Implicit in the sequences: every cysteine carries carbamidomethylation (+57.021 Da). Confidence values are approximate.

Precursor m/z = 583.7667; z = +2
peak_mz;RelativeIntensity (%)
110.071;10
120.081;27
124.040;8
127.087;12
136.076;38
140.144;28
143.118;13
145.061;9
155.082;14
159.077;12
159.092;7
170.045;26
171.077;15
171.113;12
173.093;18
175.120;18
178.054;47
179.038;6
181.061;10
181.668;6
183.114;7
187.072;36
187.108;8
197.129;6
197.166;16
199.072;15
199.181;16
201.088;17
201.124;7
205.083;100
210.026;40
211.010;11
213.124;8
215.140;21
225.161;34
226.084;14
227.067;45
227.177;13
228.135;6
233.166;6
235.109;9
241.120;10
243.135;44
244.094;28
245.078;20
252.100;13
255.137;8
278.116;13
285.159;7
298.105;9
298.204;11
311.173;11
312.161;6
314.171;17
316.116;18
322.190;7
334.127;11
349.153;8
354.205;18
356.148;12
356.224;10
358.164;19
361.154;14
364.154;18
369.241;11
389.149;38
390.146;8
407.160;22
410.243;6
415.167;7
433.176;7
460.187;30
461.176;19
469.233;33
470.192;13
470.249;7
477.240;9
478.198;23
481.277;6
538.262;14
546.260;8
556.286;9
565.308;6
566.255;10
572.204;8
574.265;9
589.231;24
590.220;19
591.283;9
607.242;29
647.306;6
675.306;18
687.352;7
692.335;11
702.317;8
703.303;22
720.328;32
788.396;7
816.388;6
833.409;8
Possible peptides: {"ENYAELLEDA": 0.99}
PTMs: none; Molecular formula: C50H75N11O21; Explained intensity: 40%; Cleavages seen: 7 of 9; Source protein: Collagen alpha-1(VI) chain (COL6A1, P12109); Protein's organism: Homo sapiens; Specificity: one end was not made by the enzyme
Fragment ions:
136.08 → imm. Y
187.07 → y2-H2O
205.08 → y2
226.08 → b2-H2O
227.07 → b2-NH3
244.09 → b2
316.12 → y3-H2O
334.13 → y3
349.15 → int. NYA
356.22 → int. ELL
358.16 → int. LED
364.15 → int. YAE
389.15 → b3-H2O
407.16 → b3
460.19 → b4-H2O
461.18 → b4-NH3
477.24 → int. YAEL
478.20 → b4
589.23 → b5-H2O
590.22 → b5-NH3
607.24 → b5
692.34 → a6
702.32 → b6-H2O
703.30 → b6-NH3
720.33 → b6
816.39 → b7-NH3
833.41 → b7

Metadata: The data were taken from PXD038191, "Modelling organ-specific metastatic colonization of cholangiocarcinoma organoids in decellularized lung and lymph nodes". The sample is from Homo sapiens. Sample conditions: material: decellularized lung tissue. The digesting enzyme was trypsin. Acquisition details: instrument Orbitrap Fusion Lumos, fragmentation HCD.